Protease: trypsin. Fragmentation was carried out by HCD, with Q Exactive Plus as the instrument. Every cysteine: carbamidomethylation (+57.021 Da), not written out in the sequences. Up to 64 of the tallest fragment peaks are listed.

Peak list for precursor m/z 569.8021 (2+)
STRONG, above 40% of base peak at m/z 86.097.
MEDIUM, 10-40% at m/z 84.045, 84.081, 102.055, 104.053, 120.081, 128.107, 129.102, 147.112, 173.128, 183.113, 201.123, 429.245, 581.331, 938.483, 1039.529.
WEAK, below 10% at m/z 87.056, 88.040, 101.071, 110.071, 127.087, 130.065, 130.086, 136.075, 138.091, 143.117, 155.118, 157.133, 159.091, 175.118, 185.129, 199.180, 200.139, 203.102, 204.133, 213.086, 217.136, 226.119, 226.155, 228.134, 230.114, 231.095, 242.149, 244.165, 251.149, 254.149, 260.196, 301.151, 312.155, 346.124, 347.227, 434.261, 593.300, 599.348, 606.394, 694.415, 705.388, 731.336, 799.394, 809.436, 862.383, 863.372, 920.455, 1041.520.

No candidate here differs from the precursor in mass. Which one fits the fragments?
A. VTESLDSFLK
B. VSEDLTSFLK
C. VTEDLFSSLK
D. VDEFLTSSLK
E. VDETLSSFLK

Answer: C
b and y ions matched: 6 for A, 3 for B, 10 for C, 5 for D and 5 for E.

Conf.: 99%
Explained peaks:
  147.11 y1 +K
  260.20 y2 +L
  347.23 y3 +S
  434.26 y4 +S
  581.33 y5 +F
  694.42 y6 +L
  809.44 y7 +D
  938.48 y8 +E
  1039.53 y9 +T
  201.12 b2 +VT
  129.10 y1-H2O
  130.09 y1-NH3
  183.11 b2-H2O
  312.16 b3-H2O
  173.13 a2
  203.10 int(TE-CO)
  213.09 int(TE-H2O)
  231.10 int(TE)
  346.12 int(TED)
  84.05 immonium E-H2O
  84.08 immonium K-NH3
  86.10 immonium L/I
  88.04 immonium D
  102.06 immonium E
  120.08 immonium F